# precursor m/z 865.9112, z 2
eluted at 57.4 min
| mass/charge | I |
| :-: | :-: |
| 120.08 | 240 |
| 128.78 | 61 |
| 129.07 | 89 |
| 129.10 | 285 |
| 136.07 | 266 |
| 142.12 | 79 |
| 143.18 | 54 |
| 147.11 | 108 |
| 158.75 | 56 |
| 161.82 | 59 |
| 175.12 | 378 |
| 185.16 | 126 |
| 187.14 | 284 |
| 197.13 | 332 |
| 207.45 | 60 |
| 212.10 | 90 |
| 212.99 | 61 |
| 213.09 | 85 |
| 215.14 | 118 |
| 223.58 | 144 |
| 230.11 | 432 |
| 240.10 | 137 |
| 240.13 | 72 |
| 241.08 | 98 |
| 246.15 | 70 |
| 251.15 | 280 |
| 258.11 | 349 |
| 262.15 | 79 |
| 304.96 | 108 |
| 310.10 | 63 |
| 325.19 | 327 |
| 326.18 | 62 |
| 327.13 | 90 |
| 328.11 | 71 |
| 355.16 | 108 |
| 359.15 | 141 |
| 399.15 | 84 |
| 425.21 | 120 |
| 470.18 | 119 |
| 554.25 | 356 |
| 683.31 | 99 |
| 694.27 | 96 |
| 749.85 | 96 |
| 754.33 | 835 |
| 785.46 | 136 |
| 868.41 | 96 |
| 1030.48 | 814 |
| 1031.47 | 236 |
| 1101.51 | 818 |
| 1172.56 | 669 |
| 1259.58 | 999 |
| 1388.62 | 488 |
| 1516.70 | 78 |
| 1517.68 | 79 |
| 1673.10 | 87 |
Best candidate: LTQESAAYIAEEYSR
Est. probability: 99%
Modifications: none
Chemical formula: C75H115N19O28
Calculated monoisotopic mass: 1729.8159 Da
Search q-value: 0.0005
From protein: DNA replication licensing factor MCM3 (Mcm3, P25206)
Position in protein: 582-596
Taxon: Mus musculus
Precursor neutral mass: 1729.808 Da
Peptide ends: one end was not made by the enzyme
Order not fixed by the main ion series: L1-T2, Y8-I9, A10-E11
Fragment matches: [(1259.58, "y11"), (754.33, "y6"), (1101.51, "y9"), (1030.48, "y8"), (1172.56, "y10"), (1388.62, "y12"), (230.11, "int. TQ"), (175.12, "y1"), (554.25, "y4"), (258.11, "int. QE"), (197.13, "b2-H2O"), (325.19, "b3-H2O"), (187.14, "a2"), (136.07, "imm(Y)"), (359.15, "int. TQE"), (240.10, "int. QE-H2O"), (425.21, "y3"), (215.14, "b2"), (749.85, "y13-H2O++"), (212.10, "int. TQ-H2O"), (262.15, "y2"), (1516.70, "y13")]

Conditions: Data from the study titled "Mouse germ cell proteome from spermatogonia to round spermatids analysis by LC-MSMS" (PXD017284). The sample analysed here came from Mus musculus. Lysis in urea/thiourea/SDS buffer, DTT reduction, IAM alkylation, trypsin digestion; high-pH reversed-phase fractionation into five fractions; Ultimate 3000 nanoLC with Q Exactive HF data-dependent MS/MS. Conditions of this sample: material: male germ cells; fraction: fraction 3. Enzyme used for proteolysis: trypsin. Recorded with HCD fragmentation (instrument: Q Exactive HF).